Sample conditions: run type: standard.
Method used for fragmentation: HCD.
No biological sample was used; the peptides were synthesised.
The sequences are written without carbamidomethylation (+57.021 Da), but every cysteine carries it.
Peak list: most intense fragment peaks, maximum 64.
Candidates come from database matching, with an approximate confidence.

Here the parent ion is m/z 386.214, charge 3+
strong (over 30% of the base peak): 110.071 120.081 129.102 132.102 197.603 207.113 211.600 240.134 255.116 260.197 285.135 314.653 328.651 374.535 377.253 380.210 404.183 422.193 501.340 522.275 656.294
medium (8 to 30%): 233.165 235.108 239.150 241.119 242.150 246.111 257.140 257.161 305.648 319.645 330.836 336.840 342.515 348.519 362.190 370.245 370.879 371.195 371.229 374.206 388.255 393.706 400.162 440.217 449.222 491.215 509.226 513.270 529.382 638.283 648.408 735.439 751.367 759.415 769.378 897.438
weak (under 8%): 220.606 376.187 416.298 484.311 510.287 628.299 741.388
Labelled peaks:
132.102,y_1 +L
260.197,y_2 +K
388.255,y_3 +Q
501.340,y_4 +I
648.408,y_5 +F
735.439,y_6 +S
510.287,y_8^2 +FH
285.135,b_2 +HF
422.193,b_3 +H
211.600,b_3^2
509.226,b_4 +S
255.116,b_4^2
656.294,b_5 +F
328.651,b_5^2
769.378,b_6 +I
897.438,b_7 +Q
449.222,b_7^2
513.270,b_8^2 +K
370.245,y_3-H2O
371.229,y_3-NH3
484.311,y_4-NH3
404.183,b_3-H2O
491.215,b_4-H2O
246.111,b_4-H2O^2
638.283,b_5-H2O
319.645,b_5-H2O^2
751.367,b_6-H2O
376.187,b_6-H2O^2
440.217,b_7-H2O^2
257.140,a_2
628.299,a_5
741.388,a_6
380.210,precursor-H2O^3
207.113,internal-SF-CO
235.108,internal-SF
242.150,internal-IQ
257.161,internal-QK
110.071,immonium H
120.081,immonium F
Putative peptide: HFHSFIQKL
Estimated probability: 0.99
Modifications: none | Calculated monoisotopic mass: 1155.6189 Da | Intensity explained: 62% | Backbone bonds with an ion: 8 of 8 | Precursor neutral mass: 1155.620 Da